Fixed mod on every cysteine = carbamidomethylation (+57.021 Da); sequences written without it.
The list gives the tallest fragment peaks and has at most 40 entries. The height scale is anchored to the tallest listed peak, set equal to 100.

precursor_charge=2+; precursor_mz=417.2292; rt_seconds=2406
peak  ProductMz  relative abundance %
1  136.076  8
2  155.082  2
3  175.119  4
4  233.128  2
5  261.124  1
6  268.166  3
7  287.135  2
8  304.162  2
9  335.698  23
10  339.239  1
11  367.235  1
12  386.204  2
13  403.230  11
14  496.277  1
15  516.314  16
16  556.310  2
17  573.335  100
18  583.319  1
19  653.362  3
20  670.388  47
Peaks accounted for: 175.12 is y1+; 304.16 is y2+; 403.23 is y3+; 516.31 is y4+; 573.34 is y5+; 670.39 is y6+; 335.70 is y6++; 261.12 is b2+; 287.14 is y2-NH3+; 386.20 is y3-NH3+; 556.31 is y5-NH3+; 653.36 is y6-NH3+; 233.13 is a2+; 155.08 is internal-PG; 268.17 is internal-PGL; 367.24 is internal-PGLV; 496.28 is internal-PGLVE; 136.08 is imm Y
Proposed sequence: YPGLVER
Confidence: 99%
Modified residues: none; Elemental formula: C38H60N10O11; Theoretical neutral mass: 832.4443 Da; Mass error: -0.5 ppm; Explained intensity: 99%; Bonds covered: 6 of 6; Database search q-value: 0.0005; Protein match: AB hydrolase-1 domain-containing protein (CHLRE_12g540550v5, A0A2K3D6X9); Location: 192-198; Taxon: Chlamydomonas reinhardtii; Measured neutral mass: 832.444 Da

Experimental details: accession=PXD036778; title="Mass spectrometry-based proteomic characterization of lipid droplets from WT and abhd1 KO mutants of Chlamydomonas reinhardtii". Species of origin: Chlamydomonas reinhardtii. Lipid droplets were isolated from nitrogen-starved Chlamydomonas reinhardtii wild type and two abhd1 insertional knockout mutants. Label-free proteomics compares the LD protein composition between the mutants and wild type, with three replicates each. Conditions of this sample: material: isolated lipid droplets; treatment: nitrogen starvation; genotype: wild type. Peptides were produced with trypsin as the protease. Source instrument: Q Exactive HF.